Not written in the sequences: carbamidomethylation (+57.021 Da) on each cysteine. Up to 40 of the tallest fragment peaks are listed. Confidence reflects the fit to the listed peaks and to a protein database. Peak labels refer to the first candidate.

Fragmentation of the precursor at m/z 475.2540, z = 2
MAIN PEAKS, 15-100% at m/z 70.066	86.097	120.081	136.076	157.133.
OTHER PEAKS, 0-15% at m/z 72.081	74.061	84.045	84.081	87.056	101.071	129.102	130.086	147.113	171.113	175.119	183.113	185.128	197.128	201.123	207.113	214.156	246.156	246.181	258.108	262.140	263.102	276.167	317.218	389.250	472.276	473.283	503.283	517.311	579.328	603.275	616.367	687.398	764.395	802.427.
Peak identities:
immonium V 72.08
immonium E-H2O 84.05
immonium K-NH3 84.08
immonium L/I 86.10
immonium F 120.08
y1-H2O 129.10
y1-NH3 130.09
y1 147.11
int. AI-CO 157.13
int. IG 171.11
int. AI 185.13
y2 246.18
int. GEA 258.11
b2 263.10
y3 317.22
y5 503.28
y6 616.37
y7 687.40
y8 802.43
Best hit: FN[Deamidated]AIGEAVK (0.99)
Modifications: deamidation on N2
Calculated mass: 948.4916 Da
Intensity explained: 67%
Cleavages seen: 7 of 8
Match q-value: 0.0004
From protein: Protein YdgH (ydgH, P76177)
Position in protein: 46-54
Species: Escherichia coli
Precursor neutral mass: 948.493 Da

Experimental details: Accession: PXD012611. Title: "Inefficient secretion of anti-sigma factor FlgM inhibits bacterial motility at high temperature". Sample organism: Escherichia coli. Sample details: run type: fraction series; material: cells; pool: peptides of all growth temperatures (37°C and 42°C); extract: high pH reversed-phase peptide fraction. Enzymatic digestion was performed using trypsin. The peptides were measured on Q Exactive.